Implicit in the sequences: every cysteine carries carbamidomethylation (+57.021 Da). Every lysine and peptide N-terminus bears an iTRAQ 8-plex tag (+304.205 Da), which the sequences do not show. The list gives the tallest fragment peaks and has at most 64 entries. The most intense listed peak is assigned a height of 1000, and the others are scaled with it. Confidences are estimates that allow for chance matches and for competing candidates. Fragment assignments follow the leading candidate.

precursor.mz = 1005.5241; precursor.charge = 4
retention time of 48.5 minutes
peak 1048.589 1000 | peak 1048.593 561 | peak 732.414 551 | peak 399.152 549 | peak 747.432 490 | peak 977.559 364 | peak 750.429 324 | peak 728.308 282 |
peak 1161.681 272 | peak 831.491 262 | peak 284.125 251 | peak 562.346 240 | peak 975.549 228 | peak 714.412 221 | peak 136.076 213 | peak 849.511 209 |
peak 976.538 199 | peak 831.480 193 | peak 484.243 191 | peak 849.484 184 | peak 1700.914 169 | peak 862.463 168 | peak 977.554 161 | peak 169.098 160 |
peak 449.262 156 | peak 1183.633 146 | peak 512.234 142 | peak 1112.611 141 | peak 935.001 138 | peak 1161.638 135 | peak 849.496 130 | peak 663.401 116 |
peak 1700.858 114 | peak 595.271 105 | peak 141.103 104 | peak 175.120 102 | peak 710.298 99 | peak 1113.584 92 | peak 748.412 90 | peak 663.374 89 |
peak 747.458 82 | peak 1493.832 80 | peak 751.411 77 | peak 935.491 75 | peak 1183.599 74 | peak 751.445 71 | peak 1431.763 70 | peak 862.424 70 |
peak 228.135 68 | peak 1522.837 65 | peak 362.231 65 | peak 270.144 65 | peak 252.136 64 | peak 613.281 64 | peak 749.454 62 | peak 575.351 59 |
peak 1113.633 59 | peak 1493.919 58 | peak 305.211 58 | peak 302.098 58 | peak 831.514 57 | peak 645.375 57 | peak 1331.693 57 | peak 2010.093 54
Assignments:
175.120,y1 +R
575.351,y5
747.432,y7 +AT
862.463,y8 +D
975.549,y9 +L
1112.611,y10 +H
1183.633,y11 +A
1431.763,y13 +TF
1700.914,y16 +PAT
935.001,y18^2 +PA
362.231,b1 +G
449.262,b2 +S
562.346,b3 +I
663.401,b4 +T
750.429,b5 +S
849.496,b6 +V
977.559,b7 +Q
1048.593,b8 +A
1161.681,b9 +I
645.375,b4-18
732.414,b5-18
831.491,b6-18
141.103,int PA-28
169.098,int PA
228.135,int VQ
252.136,int PAT-18
270.144,int PAT
284.125,int PAD
302.098,int ADD
399.152,int PADD
512.234,int PADDL
613.281,int PADDLT
136.076,imm. Y
305.211,whole tag
ID: GSITSVQAIYVPADDLTDPAPATTFAHLDATTVLSR
Match probability: 99%
Modifications: only the fixed ones | Molecular formula: C171[13C]7H284N45[15N]O59 | Theoretical neutral mass: 4018.0842 Da | Share of listed intensity explained: 61% | Residues the ladder does not order: Y10-D18, P19-A20, P21-T23, T24-F25, A30-T31, T32-S35

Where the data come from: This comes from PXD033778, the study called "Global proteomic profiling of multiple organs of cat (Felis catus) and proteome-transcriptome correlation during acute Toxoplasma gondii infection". Sample origin: Felis catus. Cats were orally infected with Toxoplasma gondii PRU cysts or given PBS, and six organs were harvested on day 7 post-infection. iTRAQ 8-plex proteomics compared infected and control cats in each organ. Proteins were digested with trypsin. The measurements were made on TripleTOF 5600.